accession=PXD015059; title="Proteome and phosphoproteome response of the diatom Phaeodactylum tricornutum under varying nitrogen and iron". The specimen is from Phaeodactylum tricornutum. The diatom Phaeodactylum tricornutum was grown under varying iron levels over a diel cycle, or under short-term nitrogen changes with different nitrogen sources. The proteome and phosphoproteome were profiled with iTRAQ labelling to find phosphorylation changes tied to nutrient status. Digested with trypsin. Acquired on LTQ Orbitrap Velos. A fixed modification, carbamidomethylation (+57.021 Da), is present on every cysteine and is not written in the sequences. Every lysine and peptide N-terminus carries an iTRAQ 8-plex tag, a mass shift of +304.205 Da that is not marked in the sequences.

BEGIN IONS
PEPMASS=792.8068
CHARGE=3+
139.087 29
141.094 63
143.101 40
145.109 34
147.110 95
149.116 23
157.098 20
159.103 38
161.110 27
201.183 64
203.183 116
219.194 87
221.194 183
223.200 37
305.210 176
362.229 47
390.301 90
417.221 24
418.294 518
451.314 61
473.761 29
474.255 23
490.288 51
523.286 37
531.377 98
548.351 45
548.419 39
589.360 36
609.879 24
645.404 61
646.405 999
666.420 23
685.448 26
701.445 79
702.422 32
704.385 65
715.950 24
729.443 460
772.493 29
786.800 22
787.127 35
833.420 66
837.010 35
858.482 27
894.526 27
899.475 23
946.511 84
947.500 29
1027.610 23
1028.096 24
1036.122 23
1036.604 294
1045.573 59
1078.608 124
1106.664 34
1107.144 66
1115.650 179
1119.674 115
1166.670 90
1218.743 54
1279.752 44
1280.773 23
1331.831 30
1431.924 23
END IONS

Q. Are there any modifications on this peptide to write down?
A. Nope.

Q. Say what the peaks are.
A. 451.31: y1 | 1119.67: y8 | 1218.74: y9 | 609.88: y9++ | 1331.83: y10 | 666.42: y10++ | 715.95: y11++ | 772.49: y12++ | 837.01: y13++ | 894.53: y14++ | 362.23: b1 | 490.29: b2 | 589.36: b3 | 704.39: b4 | 833.42: b5 | 946.51: b6 | 1045.57: b7 | 858.48: b14++ | 786.80: precursor-H2O+++ | 787.13: precursor-NH3+++ | 305.21: tag ion

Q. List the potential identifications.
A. GQVDEIVLVGGSTRIPK (0.99)

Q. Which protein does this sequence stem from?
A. Protein heat shock protein Hsp70 (HSP70A, B7FQ84), residues 330 to 346.

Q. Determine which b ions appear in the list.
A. b1, b2, b3, b4, b5, b6, b7 and b14.